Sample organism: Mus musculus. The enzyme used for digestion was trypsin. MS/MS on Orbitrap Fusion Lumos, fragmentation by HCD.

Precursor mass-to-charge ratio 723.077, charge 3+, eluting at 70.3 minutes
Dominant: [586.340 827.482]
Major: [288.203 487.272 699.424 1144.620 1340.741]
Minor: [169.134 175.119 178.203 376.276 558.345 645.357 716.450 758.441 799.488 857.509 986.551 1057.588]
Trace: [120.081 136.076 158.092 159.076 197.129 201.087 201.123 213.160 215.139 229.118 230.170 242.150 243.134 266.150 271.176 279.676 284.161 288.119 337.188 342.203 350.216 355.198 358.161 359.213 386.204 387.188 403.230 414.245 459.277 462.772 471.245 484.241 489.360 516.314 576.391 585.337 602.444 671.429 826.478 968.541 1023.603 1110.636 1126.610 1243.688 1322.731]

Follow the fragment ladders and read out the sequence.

The precursor sits at m/z 723.077 with charge 3+, so the neutral mass is 2166.209 Da.

The y-ion series, read from the C-terminus, with a start of 19.018 (water plus a proton):
y1 175.119: +156.101 = R
y2 288.203: +113.084 = L/I
y3 403.230: +115.027 = D
y4 516.314: +113.084 = L/I
y5 645.357: +129.043 = E
y6 758.441: +113.084 = L/I
y7 857.509: +99.068 = V
y8 986.551: +129.042 = E
y9 1057.588: +71.037 = A
y10 1144.620: +87.032 = S
y11 1243.688: +99.068 = V
y12 1340.741: +97.053 = P
Last y -> MH+ (whole peptide): 826.48 = a gap of unknown composition

b series, read from the N-terminus, starting from a proton (1.007):
b1 359.213: +358.206 = E with the terminal +229.16
b2 487.272: +128.059 = Q
b3 586.340: +99.068 = V
b4 699.424: +113.084 = L/I
b5 827.482: +128.058 = Q
b7 1023.603: +196.121 = a gap that may be P + V (this step gives no order)
b8 1110.636: +87.033 = S

The peptide in the match is [+229.1629]-EQVLQPVSAEVLELDIR, at 2166.210 Da by calculation. The steps do not tell L from I, so the letters chosen there are not shown by the ladders.

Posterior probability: 99%
Marked peaks:
175.119,y1
288.203,y2
403.230,y3
516.314,y4
645.357,y5
758.441,y6
857.509,y7
986.551,y8
1057.588,y9
1144.620,y10
1243.688,y11
1340.741,y12
359.213,b1
487.272,b2
586.340,b3
699.424,b4
827.482,b5
1023.603,b7
1110.636,b8
158.092,y1-17
271.176,y2-17
386.204,y3-17
968.541,y8-18
1126.610,y10-18
1322.731,y12-18
459.277,a2
558.345,a3
671.429,a4
799.488,a5
159.076,int. SA
169.134,int. PV-28
197.129,int. PV
201.087,int. AE
201.123,int. EV-28
213.160,int. VL
215.139,int. LE-28
229.118,int. EV
242.150,int. LQ
243.134,int. LE
266.150,int. PVS-18
284.161,int. PVS
288.119,int. SAE
342.203,int. EVL
355.198,int. PVSA
358.161,int. ELD
387.188,int. VSAE
471.245,int. EVLE
484.241,int. PVSAE
230.170,intact tag